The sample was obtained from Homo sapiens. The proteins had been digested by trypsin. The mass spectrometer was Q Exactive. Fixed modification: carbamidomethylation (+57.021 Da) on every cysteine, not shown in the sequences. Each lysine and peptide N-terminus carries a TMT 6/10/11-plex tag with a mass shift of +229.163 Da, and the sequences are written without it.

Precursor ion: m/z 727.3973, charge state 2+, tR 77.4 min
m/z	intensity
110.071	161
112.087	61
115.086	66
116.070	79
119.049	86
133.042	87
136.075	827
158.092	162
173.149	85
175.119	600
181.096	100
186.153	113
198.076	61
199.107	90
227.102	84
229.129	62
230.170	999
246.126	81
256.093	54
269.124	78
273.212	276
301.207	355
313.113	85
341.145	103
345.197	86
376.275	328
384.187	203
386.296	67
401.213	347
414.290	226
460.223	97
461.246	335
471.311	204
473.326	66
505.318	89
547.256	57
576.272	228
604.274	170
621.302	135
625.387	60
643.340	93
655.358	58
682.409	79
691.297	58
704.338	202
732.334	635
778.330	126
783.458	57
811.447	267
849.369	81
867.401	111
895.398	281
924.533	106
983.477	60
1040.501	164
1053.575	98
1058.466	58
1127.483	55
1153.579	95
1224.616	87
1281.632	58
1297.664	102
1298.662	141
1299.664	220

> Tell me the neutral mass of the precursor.
Result 1452.780 Da; calc: (m/z − 1.00728) × 2.

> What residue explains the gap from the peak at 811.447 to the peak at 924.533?
The spacing of 113.086 matches leucine or isoleucine (L/I), whose residue mass is 113.084.

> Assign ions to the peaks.
112.087 -> Imm-R-NH3, 158.092 -> y1-NH3, 175.119 -> y1, 230.170 -> whole tag, 269.124 -> internal GPGG, 273.212 -> a1, 301.207 -> b1, 341.145 -> internal PGGE, 384.187 -> y3-NH3, 386.296 -> a2, 401.213 -> y3, 414.290 -> b2, 471.311 -> b3, 625.387 -> b5, 643.340 -> y5, 682.409 -> b6, 783.458 -> a7, 811.447 -> b7, 924.533 -> b8, 983.477 -> y9, 1040.501 -> y10, 1053.575 -> b9, 1153.579 -> y11

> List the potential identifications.
ALGPGGELEPER
How sure: 0.99

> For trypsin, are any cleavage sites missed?
Count: 0.